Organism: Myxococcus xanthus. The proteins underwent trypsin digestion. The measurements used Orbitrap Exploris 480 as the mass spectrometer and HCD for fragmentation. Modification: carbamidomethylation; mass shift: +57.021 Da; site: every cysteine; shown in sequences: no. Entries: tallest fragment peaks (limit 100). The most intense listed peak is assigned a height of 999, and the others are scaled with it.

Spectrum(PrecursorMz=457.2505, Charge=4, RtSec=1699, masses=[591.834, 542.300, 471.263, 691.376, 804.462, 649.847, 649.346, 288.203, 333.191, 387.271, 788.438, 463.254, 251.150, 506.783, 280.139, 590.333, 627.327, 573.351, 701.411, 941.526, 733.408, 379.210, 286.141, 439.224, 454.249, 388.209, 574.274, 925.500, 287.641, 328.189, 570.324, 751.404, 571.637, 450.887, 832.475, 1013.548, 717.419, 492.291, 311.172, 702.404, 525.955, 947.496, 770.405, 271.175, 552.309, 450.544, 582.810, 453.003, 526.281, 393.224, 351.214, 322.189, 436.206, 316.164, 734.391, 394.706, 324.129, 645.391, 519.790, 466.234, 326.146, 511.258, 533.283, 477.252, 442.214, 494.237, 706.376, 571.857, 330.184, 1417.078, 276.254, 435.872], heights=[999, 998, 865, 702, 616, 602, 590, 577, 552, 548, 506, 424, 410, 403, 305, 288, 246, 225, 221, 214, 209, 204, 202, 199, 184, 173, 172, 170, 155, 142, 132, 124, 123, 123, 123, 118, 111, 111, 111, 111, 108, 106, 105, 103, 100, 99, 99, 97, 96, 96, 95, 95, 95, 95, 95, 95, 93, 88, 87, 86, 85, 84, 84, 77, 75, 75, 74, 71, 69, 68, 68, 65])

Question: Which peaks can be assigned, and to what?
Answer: 288.203 = y2 +LR, 387.271 = y3 +V, 573.351 = y4 +W, 701.411 = y6 +GA, 788.438 = y7 +S, 925.500 = y8 +H, 463.254 = y8²⁺, 570.324 = y10²⁺ +TI, 525.955 = y14³⁺, 571.637 = y15³⁺ +H, 251.150 = b2 +LH, 388.209 = b3 +H, 574.274 = b5 +AD, 287.641 = b5²⁺, 394.706 = b7²⁺ +IT, 627.327 = b12²⁺, 271.175 = y2-NH3, 454.249 = y8-H2O²⁺, 324.129 = HAD internal

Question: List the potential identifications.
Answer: {"LHHADITIHSGAWVLR": "99%"}

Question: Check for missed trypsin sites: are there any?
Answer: None present.

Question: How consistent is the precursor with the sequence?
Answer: m/z calculated: 457.2510. Resulting error: -1.0 ppm.

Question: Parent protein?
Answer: Ribosome hibernation promoting factor (hpf, A0AAE6FWH8), residues 47 to 62 (not unique: other genes encoding it, 1).